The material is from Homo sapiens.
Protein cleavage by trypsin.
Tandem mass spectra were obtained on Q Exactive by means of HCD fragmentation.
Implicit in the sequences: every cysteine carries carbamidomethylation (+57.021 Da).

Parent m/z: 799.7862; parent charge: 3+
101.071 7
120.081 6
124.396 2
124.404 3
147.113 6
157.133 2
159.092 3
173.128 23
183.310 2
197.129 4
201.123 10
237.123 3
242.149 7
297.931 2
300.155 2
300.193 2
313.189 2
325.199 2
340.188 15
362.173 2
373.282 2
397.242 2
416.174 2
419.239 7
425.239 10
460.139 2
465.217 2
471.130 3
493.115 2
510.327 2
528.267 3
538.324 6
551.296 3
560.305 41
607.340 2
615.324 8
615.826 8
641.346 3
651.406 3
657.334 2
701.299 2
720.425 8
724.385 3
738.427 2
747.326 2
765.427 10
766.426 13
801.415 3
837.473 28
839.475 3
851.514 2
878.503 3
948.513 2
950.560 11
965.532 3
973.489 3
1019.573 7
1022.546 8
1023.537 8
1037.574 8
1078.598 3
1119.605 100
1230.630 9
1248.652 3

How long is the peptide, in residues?
The peptide has 22 residues.

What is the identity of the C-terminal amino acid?
Lysine, symbol K.

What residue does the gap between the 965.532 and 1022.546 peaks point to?
Observed difference: 57.014. Matching residue: glycine (G). Residue mass: 57.021.

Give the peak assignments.
101.071 -> Q immonium; 147.113 -> y1; 173.128 -> a2; 197.129 -> int(PV); 201.123 -> b2; 242.149 -> int(IQ); 300.155 -> int(IDA); 313.189 -> int(AIQ); 373.282 -> y3; 397.242 -> b4; 425.239 -> int(PVLD); 510.327 -> b5; 538.324 -> int(PVLDL); 551.296 -> y10-H2O²⁺; 560.305 -> y10²⁺; 607.340 -> b6-H2O; 615.324 -> y11-H2O²⁺; 615.826 -> y11-NH3²⁺; 651.406 -> int(PVLDLI); 720.425 -> b7-H2O; 738.427 -> b7; 765.427 -> y6; 851.514 -> b8; 878.503 -> y7; 948.513 -> y8-NH3; 965.532 -> y8; 1019.573 -> b10-H2O; 1022.546 -> y9; 1037.574 -> b10; 1119.605 -> y10; 1230.630 -> y11-NH3

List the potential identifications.
SLPVLDLIDAIQPGSINYDLLK
ID confidence: secure, 99%

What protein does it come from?
Plastin-2 (LCP1, P13796), residues 549 to 570.

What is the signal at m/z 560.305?
The peak at m/z 560.305 is the ion y10²⁺, which here means the last 10 residues (PGSINYDLLK), charge 2+.

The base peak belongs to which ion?
Peak at m/z 1119.605, assigned y10: the last 10 residues (PGSINYDLLK), charge 1+.